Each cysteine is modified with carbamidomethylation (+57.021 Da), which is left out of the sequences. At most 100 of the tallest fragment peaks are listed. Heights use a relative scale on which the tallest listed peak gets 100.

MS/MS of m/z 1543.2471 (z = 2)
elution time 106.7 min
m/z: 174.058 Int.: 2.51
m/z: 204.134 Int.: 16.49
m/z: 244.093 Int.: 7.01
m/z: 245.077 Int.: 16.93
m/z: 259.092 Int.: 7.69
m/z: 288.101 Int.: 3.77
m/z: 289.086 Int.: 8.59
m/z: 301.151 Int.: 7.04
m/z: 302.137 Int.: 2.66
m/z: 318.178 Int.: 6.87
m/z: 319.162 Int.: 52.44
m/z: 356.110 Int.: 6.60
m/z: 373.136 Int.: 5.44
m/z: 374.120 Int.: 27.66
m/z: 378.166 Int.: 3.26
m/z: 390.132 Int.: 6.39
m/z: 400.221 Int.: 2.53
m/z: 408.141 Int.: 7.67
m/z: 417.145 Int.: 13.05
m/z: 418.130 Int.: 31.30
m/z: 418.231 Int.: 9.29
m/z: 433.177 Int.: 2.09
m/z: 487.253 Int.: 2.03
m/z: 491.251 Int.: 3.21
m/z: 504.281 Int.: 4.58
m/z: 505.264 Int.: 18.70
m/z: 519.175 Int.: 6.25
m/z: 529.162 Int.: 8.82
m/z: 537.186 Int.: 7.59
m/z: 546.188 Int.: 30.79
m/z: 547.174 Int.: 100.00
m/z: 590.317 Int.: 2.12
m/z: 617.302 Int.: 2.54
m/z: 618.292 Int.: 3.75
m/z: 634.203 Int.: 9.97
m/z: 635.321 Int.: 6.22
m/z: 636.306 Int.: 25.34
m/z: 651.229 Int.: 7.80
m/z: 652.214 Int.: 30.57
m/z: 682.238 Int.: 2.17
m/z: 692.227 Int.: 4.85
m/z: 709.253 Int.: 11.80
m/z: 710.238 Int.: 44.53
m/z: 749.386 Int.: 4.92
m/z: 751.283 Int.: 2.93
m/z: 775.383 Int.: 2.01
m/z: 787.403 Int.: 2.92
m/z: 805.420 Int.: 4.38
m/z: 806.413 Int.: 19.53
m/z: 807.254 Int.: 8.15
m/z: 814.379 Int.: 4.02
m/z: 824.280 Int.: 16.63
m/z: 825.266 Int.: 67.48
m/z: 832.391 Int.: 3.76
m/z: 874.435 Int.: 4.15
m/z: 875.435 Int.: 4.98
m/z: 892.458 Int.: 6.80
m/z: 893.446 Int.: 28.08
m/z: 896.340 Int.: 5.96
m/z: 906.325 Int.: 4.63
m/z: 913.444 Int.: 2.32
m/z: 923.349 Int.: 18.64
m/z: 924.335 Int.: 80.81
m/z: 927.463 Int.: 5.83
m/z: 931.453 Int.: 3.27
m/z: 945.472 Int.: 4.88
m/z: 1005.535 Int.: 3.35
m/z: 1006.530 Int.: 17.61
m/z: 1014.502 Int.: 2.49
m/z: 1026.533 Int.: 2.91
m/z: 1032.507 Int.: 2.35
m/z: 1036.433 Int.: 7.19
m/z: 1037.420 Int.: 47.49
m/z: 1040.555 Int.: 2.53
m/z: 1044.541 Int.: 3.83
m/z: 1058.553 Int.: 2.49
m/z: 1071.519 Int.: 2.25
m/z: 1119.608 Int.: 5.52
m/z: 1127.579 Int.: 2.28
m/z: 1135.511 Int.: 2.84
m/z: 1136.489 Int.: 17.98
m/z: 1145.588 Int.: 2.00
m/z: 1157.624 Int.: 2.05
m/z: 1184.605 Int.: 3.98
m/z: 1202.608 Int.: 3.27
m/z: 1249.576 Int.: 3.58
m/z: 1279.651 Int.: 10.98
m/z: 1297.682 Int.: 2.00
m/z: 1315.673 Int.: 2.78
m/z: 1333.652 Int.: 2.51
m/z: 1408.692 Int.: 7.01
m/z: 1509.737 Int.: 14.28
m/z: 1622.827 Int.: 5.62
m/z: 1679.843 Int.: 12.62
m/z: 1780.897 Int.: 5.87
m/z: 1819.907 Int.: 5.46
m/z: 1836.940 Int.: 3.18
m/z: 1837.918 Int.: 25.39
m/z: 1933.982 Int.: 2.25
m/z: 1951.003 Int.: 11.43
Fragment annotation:
204.134: y2+
318.178: y3+
504.281: y5+
635.321: y6+
805.420: y8+
892.458: y9+
1005.535: y10+
1836.940: y18+
174.058: b1+
289.086: b2+
418.130: b3+
547.174: b4+
710.238: b5+
825.266: b6+
924.335: b7+
1037.420: b8+
1136.489: b9+
1249.576: b10+
301.151: y3-NH3+
400.221: y4-NH3+
487.253: y5-NH3+
617.302: y6-H2O+
618.292: y6-NH3+
875.435: y9-NH3+
1819.907: y18-NH3+
529.162: b4-H2O+
692.227: b5-H2O+
807.254: b6-H2O+
906.325: b7-H2O+
390.132: a3+
519.175: a4+
682.238: a5+
896.340: a7+
245.077: int(DE)
259.092: int(EE)
356.110: int(DEE-H2O)
374.120: int(DEE)
378.166: int(YDV)
408.141: int(EYD)
491.251: int(YDVI)
537.186: int(DEEY)
Sequences that fit:
1. (ac)-MDEEYDVIVLGTGLTECILSGIMSVNGK: 99%
Mods: acetylation on the N-terminus
Precursor error: +3.0 ppm
Cleavages seen: 17 of 27
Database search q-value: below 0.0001
Neutral mass: 3084.480 Da

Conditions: The sample under study is from Mus musculus. Sample details: strain: C57; material: sensorimotor cortex homogenate; treatment: monomeric alpha-synuclein (control); time: 3 months post-injection; extract: phosphopeptide enrichment (PolyMAC). enzyme=trypsin. Recorded with HCD fragmentation (instrument: Orbitrap Fusion Lumos).